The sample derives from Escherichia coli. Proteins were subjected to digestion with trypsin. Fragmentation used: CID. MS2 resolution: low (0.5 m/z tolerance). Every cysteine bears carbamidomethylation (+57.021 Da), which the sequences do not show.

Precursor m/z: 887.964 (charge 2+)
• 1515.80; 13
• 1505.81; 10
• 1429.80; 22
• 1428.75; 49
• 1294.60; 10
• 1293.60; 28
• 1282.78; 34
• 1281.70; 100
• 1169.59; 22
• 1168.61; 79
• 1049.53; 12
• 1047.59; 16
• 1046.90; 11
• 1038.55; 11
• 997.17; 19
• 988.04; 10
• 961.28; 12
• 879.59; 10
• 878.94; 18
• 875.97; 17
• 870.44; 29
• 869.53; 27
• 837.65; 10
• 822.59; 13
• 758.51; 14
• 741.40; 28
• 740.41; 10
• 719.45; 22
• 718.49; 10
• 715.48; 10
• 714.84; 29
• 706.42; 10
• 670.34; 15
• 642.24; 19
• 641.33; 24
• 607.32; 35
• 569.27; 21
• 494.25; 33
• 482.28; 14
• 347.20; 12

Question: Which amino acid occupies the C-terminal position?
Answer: Leucine or isoleucine, L/I.

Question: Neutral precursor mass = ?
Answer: (m/z − 1.00728) × 2 = 1773.913 Da.

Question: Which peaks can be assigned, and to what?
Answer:
y3	347.20
b5	482.28
y4	494.25
a6	569.27
y5	607.32
y6	706.42
prec-H2O++	878.94
y9	1049.53
b11	1168.61
b11 isotope	1169.59
b12	1281.70
b12 isotope	1282.78
y11	1293.60
y11 isotope	1294.60
b13	1428.75
b13 isotope	1429.80
y13	1505.81
b14	1515.80

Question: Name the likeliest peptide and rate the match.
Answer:
1. AVVVIDENDNVIFSQL - near certain

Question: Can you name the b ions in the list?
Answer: b5, b11, b12, b13 and b14.

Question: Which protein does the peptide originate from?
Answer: Thiol peroxidase (tpx, P0A864), residues 134 to 149.

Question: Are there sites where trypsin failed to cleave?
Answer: The peptide contains none.